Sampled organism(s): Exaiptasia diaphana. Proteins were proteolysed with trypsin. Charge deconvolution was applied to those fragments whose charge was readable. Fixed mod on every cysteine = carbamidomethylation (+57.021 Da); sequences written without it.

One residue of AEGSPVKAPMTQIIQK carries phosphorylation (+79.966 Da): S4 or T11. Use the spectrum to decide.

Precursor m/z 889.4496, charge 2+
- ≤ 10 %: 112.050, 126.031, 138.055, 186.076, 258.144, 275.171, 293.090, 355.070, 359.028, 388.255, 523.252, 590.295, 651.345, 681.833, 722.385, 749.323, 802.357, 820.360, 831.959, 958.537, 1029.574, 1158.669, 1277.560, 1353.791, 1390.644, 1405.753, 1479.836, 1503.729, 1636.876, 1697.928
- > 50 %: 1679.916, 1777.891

What is seen for b8 at 820.360, y8 at 958.537 and y9 at 1029.574 fits S4 and does not fit T11. Position of the modification: S4. Written out: AEGS[Phospho]PVKAPMTQIIQK.

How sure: almost certain
Identified fragments:
275.171: y2
388.255: y3
958.537: y8
1029.574: y9
1353.791: y12
749.323: b7
820.360: b8
1277.560: b12
1390.644: b13
1503.729: b14
258.144: y2-NH3
1479.836: y14-H3PO4
523.252: b6-H3PO4
651.345: b7-H3PO4
722.385: b8-H3PO4
802.357: b8-H2O
590.295: b12-H3PO4(2+)
1405.753: b14-H3PO4
1777.891: parent